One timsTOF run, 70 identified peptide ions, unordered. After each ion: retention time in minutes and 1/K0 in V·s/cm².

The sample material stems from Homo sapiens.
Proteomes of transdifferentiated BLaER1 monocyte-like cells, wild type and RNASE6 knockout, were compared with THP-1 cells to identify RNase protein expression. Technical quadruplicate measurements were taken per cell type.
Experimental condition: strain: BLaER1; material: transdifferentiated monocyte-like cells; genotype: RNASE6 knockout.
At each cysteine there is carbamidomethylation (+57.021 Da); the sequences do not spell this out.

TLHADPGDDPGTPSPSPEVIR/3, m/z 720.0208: 39.7 min, 1/K0 0.826
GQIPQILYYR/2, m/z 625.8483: 64.9 min, 1/K0 0.931
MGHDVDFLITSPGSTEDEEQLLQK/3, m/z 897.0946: 73.9 min, 1/K0 0.975
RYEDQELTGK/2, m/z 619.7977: 9.0 min, 1/K0 0.911
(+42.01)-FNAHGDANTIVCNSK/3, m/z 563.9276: 34.6 min, 1/K0 0.838
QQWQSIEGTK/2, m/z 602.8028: 24.4 min, 1/K0 0.918
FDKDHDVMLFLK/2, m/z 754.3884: 58.6 min, 1/K0 1.046
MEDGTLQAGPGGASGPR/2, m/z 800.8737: 24.5 min, 1/K0 1.015
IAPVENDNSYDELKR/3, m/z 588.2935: 30.8 min, 1/K0 0.848
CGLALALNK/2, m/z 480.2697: 41.7 min, 1/K0 0.820
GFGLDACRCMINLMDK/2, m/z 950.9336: 65.1 min, 1/K0 1.110
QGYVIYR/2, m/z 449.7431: 25.3 min, 1/K0 0.804
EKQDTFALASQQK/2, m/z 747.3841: 18.6 min, 1/K0 0.989
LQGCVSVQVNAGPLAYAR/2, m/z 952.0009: 65.6 min, 1/K0 1.145
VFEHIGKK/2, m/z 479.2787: 6.9 min, 1/K0 0.841
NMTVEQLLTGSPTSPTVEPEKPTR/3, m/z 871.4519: 69.8 min, 1/K0 0.937
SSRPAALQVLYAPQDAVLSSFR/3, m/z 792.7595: 82.9 min, 1/K0 0.919
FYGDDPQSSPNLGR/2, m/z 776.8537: 35.3 min, 1/K0 0.981
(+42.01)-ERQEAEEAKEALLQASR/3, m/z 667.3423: 48.4 min, 1/K0 0.915
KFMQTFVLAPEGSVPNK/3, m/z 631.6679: 61.5 min, 1/K0 0.836
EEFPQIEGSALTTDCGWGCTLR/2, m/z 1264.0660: 79.8 min, 1/K0 1.302
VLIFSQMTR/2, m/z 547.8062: 59.9 min, 1/K0 0.903
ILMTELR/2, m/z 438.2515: 39.7 min, 1/K0 0.818
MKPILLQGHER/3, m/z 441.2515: 16.6 min, 1/K0 0.791
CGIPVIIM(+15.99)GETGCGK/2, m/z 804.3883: 46.3 min, 1/K0 1.019
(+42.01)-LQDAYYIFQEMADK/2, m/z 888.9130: 90.1 min, 1/K0 1.088
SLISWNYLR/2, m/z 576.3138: 73.0 min, 1/K0 0.888
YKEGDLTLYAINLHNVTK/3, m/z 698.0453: 64.8 min, 1/K0 0.948
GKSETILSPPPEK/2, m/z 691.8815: 19.7 min, 1/K0 0.957
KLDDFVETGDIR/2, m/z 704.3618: 46.7 min, 1/K0 0.973
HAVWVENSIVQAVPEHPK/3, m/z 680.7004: 52.1 min, 1/K0 0.971
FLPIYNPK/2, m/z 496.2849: 49.3 min, 1/K0 0.856
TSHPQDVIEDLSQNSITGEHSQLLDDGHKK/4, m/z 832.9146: 62.1 min, 1/K0 0.984
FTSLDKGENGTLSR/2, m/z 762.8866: 21.5 min, 1/K0 1.020
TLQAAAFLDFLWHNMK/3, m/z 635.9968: 92.8 min, 1/K0 0.886
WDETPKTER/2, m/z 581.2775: 9.2 min, 1/K0 0.885
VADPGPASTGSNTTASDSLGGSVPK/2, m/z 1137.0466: 37.4 min, 1/K0 1.203
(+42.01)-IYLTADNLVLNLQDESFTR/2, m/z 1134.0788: 93.2 min, 1/K0 1.246
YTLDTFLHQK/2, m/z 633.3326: 79.9 min, 1/K0 0.927
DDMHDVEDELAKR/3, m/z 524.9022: 42.3 min, 1/K0 0.796
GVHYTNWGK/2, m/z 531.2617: 14.3 min, 1/K0 0.869
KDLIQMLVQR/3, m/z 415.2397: 69.0 min, 1/K0 0.724
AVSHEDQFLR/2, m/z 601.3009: 17.2 min, 1/K0 0.917
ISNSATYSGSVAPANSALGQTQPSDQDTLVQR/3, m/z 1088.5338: 56.7 min, 1/K0 1.042
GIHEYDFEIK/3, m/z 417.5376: 42.3 min, 1/K0 0.739
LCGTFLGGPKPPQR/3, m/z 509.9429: 35.1 min, 1/K0 0.846
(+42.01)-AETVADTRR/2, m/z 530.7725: 12.6 min, 1/K0 0.878
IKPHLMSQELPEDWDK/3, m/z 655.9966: 50.2 min, 1/K0 0.840
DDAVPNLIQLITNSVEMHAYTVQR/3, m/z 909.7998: 95.2 min, 1/K0 1.046
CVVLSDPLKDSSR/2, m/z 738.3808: 39.4 min, 1/K0 1.032
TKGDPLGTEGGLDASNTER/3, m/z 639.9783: 27.0 min, 1/K0 0.850
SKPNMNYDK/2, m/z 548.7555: 6.3 min, 1/K0 0.868
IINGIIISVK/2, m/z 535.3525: 63.6 min, 1/K0 0.880
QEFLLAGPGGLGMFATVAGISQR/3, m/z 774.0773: 91.5 min, 1/K0 1.027
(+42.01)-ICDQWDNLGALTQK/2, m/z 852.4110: 78.7 min, 1/K0 1.065
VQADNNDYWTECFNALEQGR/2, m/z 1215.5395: 80.6 min, 1/K0 1.265
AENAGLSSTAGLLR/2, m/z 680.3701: 47.6 min, 1/K0 0.963
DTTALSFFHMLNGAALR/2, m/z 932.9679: 86.8 min, 1/K0 1.176
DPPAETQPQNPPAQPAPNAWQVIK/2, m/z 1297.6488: 65.9 min, 1/K0 1.292
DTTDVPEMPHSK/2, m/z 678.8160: 22.7 min, 1/K0 0.945
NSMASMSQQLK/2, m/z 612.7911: 25.2 min, 1/K0 0.910
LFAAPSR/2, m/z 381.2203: 50.3 min, 1/K0 0.747
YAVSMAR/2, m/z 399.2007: 16.6 min, 1/K0 0.751
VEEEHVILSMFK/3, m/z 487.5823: 67.5 min, 1/K0 0.771
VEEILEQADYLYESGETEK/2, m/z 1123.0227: 75.4 min, 1/K0 1.213
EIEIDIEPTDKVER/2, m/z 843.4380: 50.9 min, 1/K0 1.127
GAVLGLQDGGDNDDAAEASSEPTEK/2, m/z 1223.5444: 44.2 min, 1/K0 1.219
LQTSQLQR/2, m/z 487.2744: 11.2 min, 1/K0 0.824
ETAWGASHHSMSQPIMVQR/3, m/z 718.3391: 35.0 min, 1/K0 0.903
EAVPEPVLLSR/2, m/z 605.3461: 55.0 min, 1/K0 0.904